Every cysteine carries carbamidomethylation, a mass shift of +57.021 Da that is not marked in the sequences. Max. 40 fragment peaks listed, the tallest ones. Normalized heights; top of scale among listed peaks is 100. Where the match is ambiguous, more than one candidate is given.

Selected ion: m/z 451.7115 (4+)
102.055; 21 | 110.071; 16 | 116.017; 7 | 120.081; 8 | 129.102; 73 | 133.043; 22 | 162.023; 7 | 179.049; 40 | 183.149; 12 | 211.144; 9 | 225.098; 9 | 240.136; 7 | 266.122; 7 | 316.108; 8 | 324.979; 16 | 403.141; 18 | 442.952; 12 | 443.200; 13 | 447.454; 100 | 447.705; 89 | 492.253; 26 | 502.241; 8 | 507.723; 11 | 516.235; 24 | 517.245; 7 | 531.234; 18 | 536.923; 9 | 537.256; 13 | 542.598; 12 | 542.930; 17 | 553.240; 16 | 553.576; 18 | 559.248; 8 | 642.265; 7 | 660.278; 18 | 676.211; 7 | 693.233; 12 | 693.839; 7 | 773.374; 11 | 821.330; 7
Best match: KECCDKPLLEKSHC, probability 0.99
PTMs: only the fixed ones
Calculated monoisotopic mass: 1802.8114 Da
Precursor error: +3.1 ppm
Matched intensity: 70%
Species: Bos taurus
Order taken from the database: E2-D5, P7-L8
Ion assignments:
179.05: y1
316.11: y2
403.14: y3
531.23: y4
266.12: y4²⁺
660.28: y5
492.25: y8²⁺
559.25: y13³⁺
693.23: b5
821.33: b6
516.24: b8²⁺
542.60: b13³⁺
642.27: y5-H2O
240.14: b2-H2O
676.21: b5-NH3
507.72: b8-NH3²⁺
447.45: prec-NH3⁴⁺
183.15: internal PL-CO
211.14: internal PL
225.10: internal SH
102.06: imm. E
110.07: imm. H
133.04: imm. C(cam)
447.71: prec-NH3⁴⁺+i
542.93: b13³⁺+i

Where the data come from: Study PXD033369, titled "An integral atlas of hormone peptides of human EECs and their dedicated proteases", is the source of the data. The analysed material came from Homo sapiens. Conditions of this sample: genotype: wild type. No digest: the peptides were measured without adding a protease. The mass spectrometer was Orbitrap Exploris 480.